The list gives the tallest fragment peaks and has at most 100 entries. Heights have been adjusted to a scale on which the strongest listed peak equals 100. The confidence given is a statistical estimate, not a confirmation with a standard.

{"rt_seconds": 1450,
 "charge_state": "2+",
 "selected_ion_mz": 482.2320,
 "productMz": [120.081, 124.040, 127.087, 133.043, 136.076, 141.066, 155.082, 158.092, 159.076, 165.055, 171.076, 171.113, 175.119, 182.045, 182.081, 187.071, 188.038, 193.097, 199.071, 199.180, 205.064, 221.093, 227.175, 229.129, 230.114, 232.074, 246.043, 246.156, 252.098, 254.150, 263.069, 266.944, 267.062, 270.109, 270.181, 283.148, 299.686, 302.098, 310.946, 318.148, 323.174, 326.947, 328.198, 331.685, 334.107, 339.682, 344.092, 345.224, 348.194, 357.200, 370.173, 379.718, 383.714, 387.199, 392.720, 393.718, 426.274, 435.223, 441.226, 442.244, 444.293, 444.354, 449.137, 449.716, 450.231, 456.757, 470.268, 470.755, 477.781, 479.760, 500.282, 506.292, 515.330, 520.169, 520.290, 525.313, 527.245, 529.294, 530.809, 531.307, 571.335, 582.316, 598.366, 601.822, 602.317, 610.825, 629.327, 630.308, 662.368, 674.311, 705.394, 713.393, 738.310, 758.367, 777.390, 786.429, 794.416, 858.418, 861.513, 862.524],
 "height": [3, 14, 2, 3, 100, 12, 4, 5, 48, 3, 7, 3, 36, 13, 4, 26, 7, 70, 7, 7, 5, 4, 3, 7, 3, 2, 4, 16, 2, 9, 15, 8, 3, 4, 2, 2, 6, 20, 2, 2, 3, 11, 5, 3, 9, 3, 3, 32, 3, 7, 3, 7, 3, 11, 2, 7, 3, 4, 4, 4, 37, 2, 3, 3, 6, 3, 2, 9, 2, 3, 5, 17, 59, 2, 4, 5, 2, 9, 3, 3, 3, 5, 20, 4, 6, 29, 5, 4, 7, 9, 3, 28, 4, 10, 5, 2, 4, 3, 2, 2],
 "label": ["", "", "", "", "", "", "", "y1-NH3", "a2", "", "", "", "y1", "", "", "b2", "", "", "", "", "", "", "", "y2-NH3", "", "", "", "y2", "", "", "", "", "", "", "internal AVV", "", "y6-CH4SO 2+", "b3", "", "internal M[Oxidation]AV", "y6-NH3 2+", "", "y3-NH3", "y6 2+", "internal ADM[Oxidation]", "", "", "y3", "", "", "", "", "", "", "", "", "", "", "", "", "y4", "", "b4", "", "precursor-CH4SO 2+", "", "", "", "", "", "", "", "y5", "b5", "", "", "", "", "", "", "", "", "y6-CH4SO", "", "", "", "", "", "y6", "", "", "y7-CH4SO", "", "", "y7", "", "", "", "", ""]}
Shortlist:
#1 DADM[Oxidation]AVVAR: 99%
Mods: oxidation on M4
Elemental formula: C38H66N12O15S
Theoretical neutral mass: 962.4491 Da
Precursor mass error: +0.3 ppm
Share of listed intensity explained: 41%
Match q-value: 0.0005
Source protein: Retinaldehyde dehydrogenase (PTSG_11163, F2USL7)
Position in protein: 196-204
Taxon: Salpingoeca rosetta
Order taken from the database: D1-A2

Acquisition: enzyme=trypsin.